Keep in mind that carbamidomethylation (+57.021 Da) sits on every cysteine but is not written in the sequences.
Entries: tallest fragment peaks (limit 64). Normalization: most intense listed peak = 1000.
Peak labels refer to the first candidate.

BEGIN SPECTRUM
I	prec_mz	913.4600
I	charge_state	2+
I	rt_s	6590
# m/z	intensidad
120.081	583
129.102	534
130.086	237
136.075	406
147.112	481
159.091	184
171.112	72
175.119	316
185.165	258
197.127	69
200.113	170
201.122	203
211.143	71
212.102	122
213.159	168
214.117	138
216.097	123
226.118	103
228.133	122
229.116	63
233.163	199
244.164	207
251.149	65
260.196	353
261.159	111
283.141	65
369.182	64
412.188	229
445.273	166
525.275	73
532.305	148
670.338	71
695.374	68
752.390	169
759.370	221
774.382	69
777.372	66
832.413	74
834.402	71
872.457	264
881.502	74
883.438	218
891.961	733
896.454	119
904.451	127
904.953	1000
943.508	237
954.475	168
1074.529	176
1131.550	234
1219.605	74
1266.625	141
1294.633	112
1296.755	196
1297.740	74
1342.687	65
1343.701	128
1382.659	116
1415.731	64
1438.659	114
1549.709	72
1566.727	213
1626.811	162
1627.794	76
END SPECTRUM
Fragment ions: 147.112 is y1 +K, 260.196 is y2 +L, 445.273 is y4 +GQ, 532.305 is y5 +S, 695.374 is y6 +Y, 752.390 is y7 +G, 883.438 is y8 +M, 954.475 is y9 +A, 1626.811 is y15, 200.113 is b1 +[Carbamyl]-R, 412.188 is b3 +PD, 525.275 is b4 +L, 759.370 is b6 +YA, 872.457 is b7 +L, 943.508 is b8 +A, 1074.529 is b9 +M, 1131.550 is b10 +G, 1294.633 is b11 +Y, 1438.659 is b13 +SG, 1566.727 is b14 +Q, 129.102 is y1-H2O, 130.086 is y1-NH3, 670.338 is b5-H2O, 1549.709 is b14-NH3, 1266.625 is a11, 904.451 is precursor-H2O++, 904.953 is precursor-NH3++, 201.122 is internal DL-CO, 229.116 is internal DL, 136.075 is imm Y
Assignment: [Carbamyl]-RPDLYALAMGYSGQLK
Confidence: 0.99
Modifications: carbamylation on the N-terminus; Formula: C81H128N22O24S; Explained intensity: 58%; Bonds covered: 13 of 15; Species: Homo sapiens; Observed mass: 1824.905 Da; Stretches of unproven order: P2-D3, Y5-A6

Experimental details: The sample material stems from Homo sapiens. Conditions of this sample: run type: fraction series; strain: HEK293; material: cells; dose: 1 mg peptide; fraction: 04. enzyme=trypsin. MS/MS fragmentation: HCD.